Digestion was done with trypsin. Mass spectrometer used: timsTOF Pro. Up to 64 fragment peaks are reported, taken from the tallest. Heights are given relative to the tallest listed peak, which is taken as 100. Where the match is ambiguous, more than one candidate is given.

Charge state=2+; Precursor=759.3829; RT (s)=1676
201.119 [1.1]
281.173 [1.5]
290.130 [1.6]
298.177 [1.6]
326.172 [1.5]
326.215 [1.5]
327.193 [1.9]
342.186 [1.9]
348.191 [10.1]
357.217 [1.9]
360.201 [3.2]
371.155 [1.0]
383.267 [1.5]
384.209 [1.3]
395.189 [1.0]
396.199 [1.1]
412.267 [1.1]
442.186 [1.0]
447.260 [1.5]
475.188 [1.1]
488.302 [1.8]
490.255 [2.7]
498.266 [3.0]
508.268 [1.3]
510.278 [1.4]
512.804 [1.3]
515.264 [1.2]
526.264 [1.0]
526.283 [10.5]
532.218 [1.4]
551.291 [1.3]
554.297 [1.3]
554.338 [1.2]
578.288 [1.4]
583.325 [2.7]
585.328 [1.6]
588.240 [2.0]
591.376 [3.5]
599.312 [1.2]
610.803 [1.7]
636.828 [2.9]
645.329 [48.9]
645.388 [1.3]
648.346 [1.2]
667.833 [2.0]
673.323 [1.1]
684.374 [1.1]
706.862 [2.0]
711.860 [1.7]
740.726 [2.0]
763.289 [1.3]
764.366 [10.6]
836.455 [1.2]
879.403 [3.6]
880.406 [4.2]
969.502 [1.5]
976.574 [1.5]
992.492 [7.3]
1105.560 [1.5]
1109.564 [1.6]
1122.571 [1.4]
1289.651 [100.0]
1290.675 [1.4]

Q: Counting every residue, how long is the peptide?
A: It contains 13 residues.

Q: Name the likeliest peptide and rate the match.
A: DLPSLIDWMVSNK [0.99]

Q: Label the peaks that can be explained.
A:
298.177 a3
326.172 b3
348.191 y3
395.189 b4-H2O
447.260 y4
508.268 b5-H2O
526.283 b5
532.218 internal DWMV
578.288 y5
636.828 y11-NH3^2
645.329 y11^2
764.366 y6
879.403 y7
992.492 y8
1105.560 y9
1289.651 y11